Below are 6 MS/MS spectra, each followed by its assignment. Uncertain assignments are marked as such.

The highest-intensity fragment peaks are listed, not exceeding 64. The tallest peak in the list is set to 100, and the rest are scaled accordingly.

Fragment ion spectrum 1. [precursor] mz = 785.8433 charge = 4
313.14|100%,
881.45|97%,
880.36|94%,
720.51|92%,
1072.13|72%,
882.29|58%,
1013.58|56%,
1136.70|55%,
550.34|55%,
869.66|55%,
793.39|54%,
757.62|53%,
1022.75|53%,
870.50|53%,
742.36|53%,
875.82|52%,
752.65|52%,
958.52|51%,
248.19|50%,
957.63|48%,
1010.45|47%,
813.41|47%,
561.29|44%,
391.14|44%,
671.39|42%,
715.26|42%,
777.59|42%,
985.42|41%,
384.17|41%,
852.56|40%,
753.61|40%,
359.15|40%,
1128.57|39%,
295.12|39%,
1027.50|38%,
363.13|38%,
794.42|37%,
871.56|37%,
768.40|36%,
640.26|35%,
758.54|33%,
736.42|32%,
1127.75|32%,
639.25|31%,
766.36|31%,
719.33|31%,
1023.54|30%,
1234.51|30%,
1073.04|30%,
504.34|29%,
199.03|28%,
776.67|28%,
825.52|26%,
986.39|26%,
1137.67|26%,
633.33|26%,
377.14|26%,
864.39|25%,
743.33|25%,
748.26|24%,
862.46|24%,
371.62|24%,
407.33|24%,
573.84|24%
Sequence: unassigned

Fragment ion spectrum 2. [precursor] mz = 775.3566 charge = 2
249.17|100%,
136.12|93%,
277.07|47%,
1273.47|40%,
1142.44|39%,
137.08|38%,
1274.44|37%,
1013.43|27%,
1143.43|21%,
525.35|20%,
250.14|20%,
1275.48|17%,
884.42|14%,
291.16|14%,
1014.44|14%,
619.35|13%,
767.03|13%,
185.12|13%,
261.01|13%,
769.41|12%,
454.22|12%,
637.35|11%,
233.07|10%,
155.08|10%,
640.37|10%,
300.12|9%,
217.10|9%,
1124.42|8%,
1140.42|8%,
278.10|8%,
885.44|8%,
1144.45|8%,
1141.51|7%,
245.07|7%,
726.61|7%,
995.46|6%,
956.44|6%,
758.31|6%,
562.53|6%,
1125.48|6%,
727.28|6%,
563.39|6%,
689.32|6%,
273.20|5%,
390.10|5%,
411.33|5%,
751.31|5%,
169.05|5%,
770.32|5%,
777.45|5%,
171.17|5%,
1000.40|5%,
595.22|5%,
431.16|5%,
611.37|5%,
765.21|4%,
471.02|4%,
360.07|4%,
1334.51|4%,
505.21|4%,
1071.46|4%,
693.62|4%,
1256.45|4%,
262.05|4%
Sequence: YLMEEDEDAYK(+8)K(+8)
Assignment confidence: 99%
PTMs: a heavy SILAC label on K11 and a heavy SILAC label on K12; Monoisotopic mass: 1548.6989 Da; Mass error: -0.1 ppm; From protein: Large ribosomal subunit protein uL18 (RPL5, P46777)
Fragment matches:
249.17  a_2
277.07  b_2
1273.47  y_10
1142.44  y_9
1274.44  y_10+i
1013.43  y_8
1143.43  y_9+i
525.35  y_4
884.42  y_7
291.16  y_2
1014.44  y_8+i
769.41  y_6
454.22  y_3
637.35  y_10^2
155.08  y_1
640.37  y_5
1124.42  y_9-H2O
885.44  y_7+i
995.46  y_8-H2O
273.20  y_2-H2O
390.10  b_3-H2O
751.31  y_6-H2O
770.32  y_6+i
1256.45  y_10-NH3

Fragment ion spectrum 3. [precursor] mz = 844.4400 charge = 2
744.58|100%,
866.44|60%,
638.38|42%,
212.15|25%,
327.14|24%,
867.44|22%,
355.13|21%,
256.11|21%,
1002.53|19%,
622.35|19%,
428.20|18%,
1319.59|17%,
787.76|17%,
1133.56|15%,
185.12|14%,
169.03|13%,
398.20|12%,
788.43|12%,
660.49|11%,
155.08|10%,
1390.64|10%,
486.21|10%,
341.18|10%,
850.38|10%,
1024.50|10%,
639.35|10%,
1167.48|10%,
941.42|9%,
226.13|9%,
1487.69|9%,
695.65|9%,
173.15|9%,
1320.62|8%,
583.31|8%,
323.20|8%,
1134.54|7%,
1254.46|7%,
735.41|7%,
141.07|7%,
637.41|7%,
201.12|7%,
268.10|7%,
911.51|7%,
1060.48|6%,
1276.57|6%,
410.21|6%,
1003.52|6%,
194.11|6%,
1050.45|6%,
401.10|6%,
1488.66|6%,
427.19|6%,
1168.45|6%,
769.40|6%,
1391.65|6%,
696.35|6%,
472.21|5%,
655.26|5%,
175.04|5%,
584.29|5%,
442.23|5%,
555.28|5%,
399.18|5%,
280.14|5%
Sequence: LSPAGEMK(+8)PMPLSEGK(+8)
Assignment confidence: 99%
PTMs: a heavy SILAC label on K8 and a heavy SILAC label on K16; Monoisotopic mass: 1686.8656 Da; Mass error: -0.1 ppm; From protein: Bcl-2-like protein 13 (BCL2L13, Q9BXK5)
Fragment matches:
744.58  y_14^2
866.44  y_8
638.38  y_6
212.15  y_2
867.44  y_8+i
1002.53  y_9
428.20  y_4
1319.59  y_12
787.76  y_15^2
1133.56  y_10
398.20  a_5
660.49  y_12^2
155.08  y_1
1390.64  y_13
341.18  y_3
639.35  y_6+i
1487.69  y_14
173.15  a_2
1320.62  y_12+i
323.20  y_3-H2O
1134.54  y_10+i
735.41  y_14-H2O^2
201.12  b_2
410.21  y_4-H2O
1003.52  y_9+i
194.11  y_2-H2O
1050.45  b_10
1488.66  y_14+i
769.40  y_7
1391.65  y_13+i
696.35  y_13^2
555.28  b_6
280.14  b_3-H2O

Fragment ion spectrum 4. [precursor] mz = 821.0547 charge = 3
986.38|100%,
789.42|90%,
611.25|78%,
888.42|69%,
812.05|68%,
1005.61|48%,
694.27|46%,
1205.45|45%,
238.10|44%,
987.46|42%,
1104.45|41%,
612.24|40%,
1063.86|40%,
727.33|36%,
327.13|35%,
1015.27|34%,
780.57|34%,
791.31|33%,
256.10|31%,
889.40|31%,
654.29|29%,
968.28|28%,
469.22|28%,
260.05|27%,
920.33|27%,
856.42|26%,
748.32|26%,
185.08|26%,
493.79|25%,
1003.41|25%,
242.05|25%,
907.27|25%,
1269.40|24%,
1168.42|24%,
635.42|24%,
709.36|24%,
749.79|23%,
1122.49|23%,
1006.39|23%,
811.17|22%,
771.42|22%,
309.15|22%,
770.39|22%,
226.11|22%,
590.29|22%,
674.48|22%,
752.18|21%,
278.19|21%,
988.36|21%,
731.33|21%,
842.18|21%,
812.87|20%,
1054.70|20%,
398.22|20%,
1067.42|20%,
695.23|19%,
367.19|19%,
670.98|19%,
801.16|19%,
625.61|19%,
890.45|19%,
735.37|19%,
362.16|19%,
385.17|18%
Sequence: TK(+8)PTQAAGPSS(ph)PQK(+8)PPT(ph)PEETK(+8)
Assignment confidence: 80%
Other possibilities: TK(+8)PTQAAGPS(ph)SPQK(+8)PPT(ph)PEETK(+8) - 15%
The doubt is over which residue is modified.
From protein: DNA repair protein XRCC1 (XRCC1, P18887)
Fragment matches (best match):
986.38  y_8
611.25  y_5
888.42  y_8-H3PO4
694.27  y_6-H3PO4
238.10  b_2
987.46  y_8+i
612.24  y_5+i
1063.86  y_19^2
791.31  y_7-H3PO4
256.10  y_2
493.79  y_8^2
635.42  b_6
1122.49  y_9
674.48  y_11^2
1054.70  b_20-H3PO4^2
695.23  y_6-H3PO4+i
367.19  y_3-H2O
801.16  y_13^2 or y_14-H3PO4^2
735.37  a_8
385.17  y_3

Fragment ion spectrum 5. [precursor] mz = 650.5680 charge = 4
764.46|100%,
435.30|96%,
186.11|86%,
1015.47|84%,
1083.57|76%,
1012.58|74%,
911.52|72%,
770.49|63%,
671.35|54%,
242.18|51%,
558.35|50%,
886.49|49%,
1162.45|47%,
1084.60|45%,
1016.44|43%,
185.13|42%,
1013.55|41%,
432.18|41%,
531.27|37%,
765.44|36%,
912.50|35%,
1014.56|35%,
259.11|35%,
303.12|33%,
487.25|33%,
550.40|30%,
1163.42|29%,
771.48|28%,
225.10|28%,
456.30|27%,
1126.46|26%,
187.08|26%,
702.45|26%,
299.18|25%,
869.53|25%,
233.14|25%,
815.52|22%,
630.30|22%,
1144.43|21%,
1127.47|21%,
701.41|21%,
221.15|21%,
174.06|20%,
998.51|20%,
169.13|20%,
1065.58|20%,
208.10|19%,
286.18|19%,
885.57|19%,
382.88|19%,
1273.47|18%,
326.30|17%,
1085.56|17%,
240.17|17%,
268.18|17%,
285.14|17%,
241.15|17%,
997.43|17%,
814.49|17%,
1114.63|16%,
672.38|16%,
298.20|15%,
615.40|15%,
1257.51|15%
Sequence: LQEGYDHSYYFIATFITDHIR(+10)
Assignment confidence: 99%
PTMs: a heavy SILAC label on R21; Monoisotopic mass: 2598.2419 Da; Mass error: +0.4 ppm; From protein: S-formylglutathione hydrolase (ESD, P10768)
Fragment matches:
764.46  y_6
435.30  y_3
1083.57  y_9
1012.58  y_8
911.52  y_7
242.18  b_2
1084.60  y_9+i
185.13  y_1
1013.55  y_8+i
765.44  y_6+i
912.50  y_7+i
550.40  y_4
225.10  b_2-NH3
456.30  y_7^2
702.45  b_11^2
1065.58  y_9-H2O or a_9
382.88  y_6^2
326.30  y_5^2
298.20  y_2

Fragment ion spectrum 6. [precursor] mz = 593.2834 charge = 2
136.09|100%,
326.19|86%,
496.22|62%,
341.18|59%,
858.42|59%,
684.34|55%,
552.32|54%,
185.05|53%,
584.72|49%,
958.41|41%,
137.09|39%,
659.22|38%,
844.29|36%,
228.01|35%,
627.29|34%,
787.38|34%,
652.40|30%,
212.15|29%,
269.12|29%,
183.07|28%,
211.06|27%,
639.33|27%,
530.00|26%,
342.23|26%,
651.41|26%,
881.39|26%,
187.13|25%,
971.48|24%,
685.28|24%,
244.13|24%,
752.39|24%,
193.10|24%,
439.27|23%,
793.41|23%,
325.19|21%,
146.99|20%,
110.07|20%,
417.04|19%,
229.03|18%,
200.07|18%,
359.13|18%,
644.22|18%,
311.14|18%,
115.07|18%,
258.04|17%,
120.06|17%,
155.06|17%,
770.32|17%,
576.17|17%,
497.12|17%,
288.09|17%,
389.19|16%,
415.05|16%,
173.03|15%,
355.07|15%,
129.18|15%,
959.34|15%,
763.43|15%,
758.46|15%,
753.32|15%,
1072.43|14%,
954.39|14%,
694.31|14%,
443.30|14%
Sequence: LNNC(cam)GMGIGGGK(+8)
Assignment confidence: 99%
PTMs: carbamidomethylation on C4 and a heavy SILAC label on K12; Monoisotopic mass: 1184.5522 Da; Mass error: +0.1 ppm; From protein: Ran GTPase-activating protein 1 (RANGAP1, P46060)
Fragment matches:
326.19  y_4
496.22  y_6
684.34  y_8
584.72  precursor-H2O^2
958.41  y_10
844.29  y_9
228.01  b_2
627.29  y_7
212.15  y_2
269.12  y_3
211.06  b_2-NH3
685.28  y_8+i
439.27  y_5
325.19  b_3-NH3
200.07  a_2
155.06  y_1
497.12  y_6+i
959.34  y_10+i
1072.43  y_11

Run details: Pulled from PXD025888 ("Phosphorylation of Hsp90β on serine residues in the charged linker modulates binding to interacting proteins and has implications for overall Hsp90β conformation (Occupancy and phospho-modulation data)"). The origin of the sample is Homo sapiens. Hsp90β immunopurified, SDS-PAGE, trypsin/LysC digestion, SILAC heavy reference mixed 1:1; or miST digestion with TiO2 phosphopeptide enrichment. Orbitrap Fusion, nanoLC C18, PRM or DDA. The experiment used Orbitrap Fusion as its mass spectrometer. Fragment masses are of low resolution, good to about 0.5 m/z.